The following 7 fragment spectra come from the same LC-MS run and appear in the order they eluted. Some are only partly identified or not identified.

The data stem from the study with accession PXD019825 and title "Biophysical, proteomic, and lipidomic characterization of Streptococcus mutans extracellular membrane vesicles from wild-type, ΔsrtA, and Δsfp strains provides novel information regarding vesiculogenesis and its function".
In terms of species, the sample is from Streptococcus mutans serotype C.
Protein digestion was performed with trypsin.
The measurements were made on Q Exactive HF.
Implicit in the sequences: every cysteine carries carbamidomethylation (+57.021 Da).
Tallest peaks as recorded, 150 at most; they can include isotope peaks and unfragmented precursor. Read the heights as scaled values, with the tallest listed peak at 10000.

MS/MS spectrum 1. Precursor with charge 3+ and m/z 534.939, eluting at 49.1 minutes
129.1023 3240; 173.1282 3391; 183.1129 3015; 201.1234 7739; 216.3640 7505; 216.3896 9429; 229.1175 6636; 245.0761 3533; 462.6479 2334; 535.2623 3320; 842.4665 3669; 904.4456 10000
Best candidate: LDEVEIGKEEWQK (tentative)
Observed mass: 1601.795 Da
Annotated peaks: 129.1023 [y1-H2O], 201.1234 [a2], 229.1175 [b2], 245.0761 [internal DE], 904.4456 [y7]

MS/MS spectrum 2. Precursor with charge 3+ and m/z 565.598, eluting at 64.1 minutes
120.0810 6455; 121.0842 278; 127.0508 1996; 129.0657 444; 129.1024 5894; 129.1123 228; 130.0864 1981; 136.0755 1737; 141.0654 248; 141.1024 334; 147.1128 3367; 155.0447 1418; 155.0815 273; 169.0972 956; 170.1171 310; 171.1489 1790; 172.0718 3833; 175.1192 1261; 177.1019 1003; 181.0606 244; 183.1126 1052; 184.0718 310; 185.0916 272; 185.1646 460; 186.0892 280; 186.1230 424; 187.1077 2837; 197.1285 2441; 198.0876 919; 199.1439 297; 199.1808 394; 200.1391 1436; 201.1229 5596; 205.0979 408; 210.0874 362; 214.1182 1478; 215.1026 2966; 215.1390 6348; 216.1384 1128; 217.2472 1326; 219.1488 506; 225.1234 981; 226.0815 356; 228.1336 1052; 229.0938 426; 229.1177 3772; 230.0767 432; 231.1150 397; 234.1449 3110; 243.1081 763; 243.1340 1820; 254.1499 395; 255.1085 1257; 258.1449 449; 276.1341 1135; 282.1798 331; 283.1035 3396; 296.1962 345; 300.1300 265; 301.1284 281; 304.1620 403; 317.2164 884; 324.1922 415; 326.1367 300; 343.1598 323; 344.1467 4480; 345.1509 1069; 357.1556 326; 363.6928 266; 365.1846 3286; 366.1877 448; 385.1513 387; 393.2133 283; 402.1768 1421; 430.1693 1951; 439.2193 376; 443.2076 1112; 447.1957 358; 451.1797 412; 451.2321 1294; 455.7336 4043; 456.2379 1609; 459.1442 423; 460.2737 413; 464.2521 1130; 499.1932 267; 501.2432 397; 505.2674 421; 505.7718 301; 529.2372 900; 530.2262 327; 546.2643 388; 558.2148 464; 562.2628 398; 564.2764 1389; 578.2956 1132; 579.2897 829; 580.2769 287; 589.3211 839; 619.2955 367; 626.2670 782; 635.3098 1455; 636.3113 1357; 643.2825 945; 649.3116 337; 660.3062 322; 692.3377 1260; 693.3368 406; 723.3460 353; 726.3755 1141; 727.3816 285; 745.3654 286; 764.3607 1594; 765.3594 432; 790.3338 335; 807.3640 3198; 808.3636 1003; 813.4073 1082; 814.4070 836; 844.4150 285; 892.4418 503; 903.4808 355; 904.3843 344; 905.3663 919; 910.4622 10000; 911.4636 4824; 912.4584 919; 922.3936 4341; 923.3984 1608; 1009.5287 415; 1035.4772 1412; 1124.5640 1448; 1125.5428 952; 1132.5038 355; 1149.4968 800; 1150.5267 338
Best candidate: GNAGFVNLDDNNVMSK (firm)
Chemical formula: C70H111N21O26S | Protein's organism: Streptococcus mutans | Observed mass: 1693.772 Da
Annotated peaks: 120.0810 [imm F], 121.0842 [imm F iso1], 129.1024 [y1-H2O], 130.0864 [y1-NH3], 147.1128 [y1], 155.0447 [b2-NH3], 172.0718 [b2], 226.0815 [b3-NH3], 234.1449 [y2], 243.1081 [b3], 276.1341 [internal AGF], 283.1035 [b4-NH3], 300.1300 [b4], 343.1598 [internal NLD], 344.1467 [internal LDD], 345.1509 [internal LDD iso1], 365.1846 [y3], 366.1877 [y3 iso1], 430.1693 [b5-NH3], 447.1957 [b5], 459.1442 [internal DDNN], 464.2521 [y4], 529.2372 [b6-NH3], 546.2643 [b6], 578.2956 [y5], 643.2825 [b7-NH3], 660.3062 [b7], 692.3377 [y6], 693.3368 [y6 iso1], 790.3338 [y7-NH3], 807.3640 [y7], 808.3636 [y7 iso1], 904.3843 [y8-H2O], 905.3663 [y8-NH3], 922.3936 [y8], 923.3984 [y8 iso1], 1035.4772 [y9], 1132.5038 [y10-NH3]
Likely interfering peptide: ELVDIDVPSHELAEK (3+), giving 243.1340 [b2], 460.2737 [y4], 589.3211 [y5], 726.3755 [y6], 813.4073 [y7], 910.4622 [y8], 1009.5287 [y9]

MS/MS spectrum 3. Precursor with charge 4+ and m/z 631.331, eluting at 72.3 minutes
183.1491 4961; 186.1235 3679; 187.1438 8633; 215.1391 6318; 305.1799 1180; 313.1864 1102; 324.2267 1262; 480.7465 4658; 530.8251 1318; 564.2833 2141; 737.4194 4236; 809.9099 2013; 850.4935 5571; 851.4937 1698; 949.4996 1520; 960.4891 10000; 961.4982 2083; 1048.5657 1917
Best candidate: TLLYGPMKPVGLEYPQDYKGPR (tentative)
Observed mass: 2521.295 Da
Annotated peaks: 186.1235 [internal KG], 187.1438 [a2], 215.1391 [b2], 480.7465 [y8(2+)], 809.9099 [y14(2+)], 960.4891 [y8], 961.4982 [y8 iso1]

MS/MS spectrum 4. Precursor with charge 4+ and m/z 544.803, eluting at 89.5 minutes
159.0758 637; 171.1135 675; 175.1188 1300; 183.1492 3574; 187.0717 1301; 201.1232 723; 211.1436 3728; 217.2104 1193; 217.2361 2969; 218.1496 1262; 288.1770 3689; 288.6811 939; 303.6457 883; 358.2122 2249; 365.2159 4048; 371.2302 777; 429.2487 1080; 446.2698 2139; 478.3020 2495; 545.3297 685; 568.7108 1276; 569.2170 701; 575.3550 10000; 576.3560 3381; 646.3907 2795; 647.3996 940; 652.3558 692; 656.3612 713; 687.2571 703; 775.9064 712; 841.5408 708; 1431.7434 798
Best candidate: LKELKLDFEEGEVAPLFAK (good)
Chemical formula: C102H162N22O30 | Protein's organism: Streptococcus mutans | Observed mass: 2175.183 Da
Annotated peaks: 159.0758 [internal EG-CO], 171.1135 [internal VA], 183.1492 [internal PL-CO], 187.0717 [internal EG], 201.1232 [y2-NH3], 211.1436 [internal PL], 218.1496 [y2], 288.1770 [y5(2+)], 288.6811 [y5(2+) iso1], 358.2122 [internal PLF], 365.2159 [y3], 371.2302 [b3], 429.2487 [y8-NH3(2+)], 478.3020 [y4], 575.3550 [y5], 576.3560 [y5 iso1], 646.3907 [y6], 647.3996 [y6 iso1], 1431.7434 [b12]

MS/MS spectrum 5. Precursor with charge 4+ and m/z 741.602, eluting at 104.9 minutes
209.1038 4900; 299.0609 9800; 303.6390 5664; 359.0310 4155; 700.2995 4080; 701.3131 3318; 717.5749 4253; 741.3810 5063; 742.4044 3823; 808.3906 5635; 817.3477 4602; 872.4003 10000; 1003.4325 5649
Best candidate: TATYSYYAVPVAGSSDTLLMTAYM[Oxidation]TNR (tentative)
Observed mass: 2962.379 Da
Annotated peaks: 700.2995 [y5], 808.3906 [y7-CH4SO], 872.4003 [y7], 1003.4325 [y8]

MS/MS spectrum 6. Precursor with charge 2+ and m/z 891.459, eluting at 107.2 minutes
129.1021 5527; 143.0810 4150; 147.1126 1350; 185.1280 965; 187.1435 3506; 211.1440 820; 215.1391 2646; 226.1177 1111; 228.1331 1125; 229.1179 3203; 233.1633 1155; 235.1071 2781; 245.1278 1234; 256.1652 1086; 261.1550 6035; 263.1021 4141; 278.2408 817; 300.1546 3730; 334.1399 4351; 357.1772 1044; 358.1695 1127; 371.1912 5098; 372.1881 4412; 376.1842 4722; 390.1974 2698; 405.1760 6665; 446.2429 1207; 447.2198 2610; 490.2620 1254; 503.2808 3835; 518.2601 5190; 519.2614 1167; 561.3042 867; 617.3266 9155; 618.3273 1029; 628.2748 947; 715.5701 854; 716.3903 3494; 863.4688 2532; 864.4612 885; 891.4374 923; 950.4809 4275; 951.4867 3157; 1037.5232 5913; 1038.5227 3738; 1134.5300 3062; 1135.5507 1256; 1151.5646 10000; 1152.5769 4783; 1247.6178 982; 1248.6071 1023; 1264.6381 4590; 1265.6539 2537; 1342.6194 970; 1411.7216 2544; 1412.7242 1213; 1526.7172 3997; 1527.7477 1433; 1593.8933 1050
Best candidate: AAIDFLNSSFVNLENK (firm)
Chemical formula: C80H124N20O26 | Protein's organism: Streptococcus mutans | Observed mass: 1780.903 Da
Annotated peaks: 129.1021 [y1-H2O], 143.0810 [b2], 147.1126 [y1], 185.1280 [internal AI], 228.1331 [internal LN], 229.1179 [internal ID], 235.1071 [internal SF], 256.1652 [b3], 261.1550 [y2], 263.1021 [internal DF], 300.1546 [internal AID], 357.1772 [internal NLE], 371.1912 [b4], 372.1881 [y3-H2O], 376.1842 [internal IDF], 390.1974 [y3], 447.2198 [internal AIDF], 490.2620 [a5], 503.2808 [y4], 518.2601 [b5], 519.2614 [b5 iso1], 617.3266 [y5], 618.3273 [y5 iso1], 716.3903 [y6], 1037.5232 [y9], 1038.5227 [y9 iso1], 1134.5300 [y10-NH3], 1151.5646 [y10], 1152.5769 [y10 iso1], 1247.6178 [y11-NH3], 1264.6381 [y11], 1411.7216 [y12], 1412.7242 [y12 iso1]

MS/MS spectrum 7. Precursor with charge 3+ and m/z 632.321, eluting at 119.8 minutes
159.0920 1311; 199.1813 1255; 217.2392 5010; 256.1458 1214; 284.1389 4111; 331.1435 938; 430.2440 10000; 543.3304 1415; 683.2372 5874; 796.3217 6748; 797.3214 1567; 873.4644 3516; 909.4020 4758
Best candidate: HWDEDILLGCILPWK (good)
Chemical formula: C89H131N21O23S | Protein's organism: Streptococcus mutans | Observed mass: 1893.941 Da
Annotated peaks: 159.0920 [imm W], 256.1458 [internal PW-CO], 284.1389 [internal PW], 331.1435 [internal LGC], 430.2440 [y3], 543.3304 [y4], 683.2372 [b5], 796.3217 [b6], 797.3214 [b6 iso1], 873.4644 [y7], 909.4020 [b7]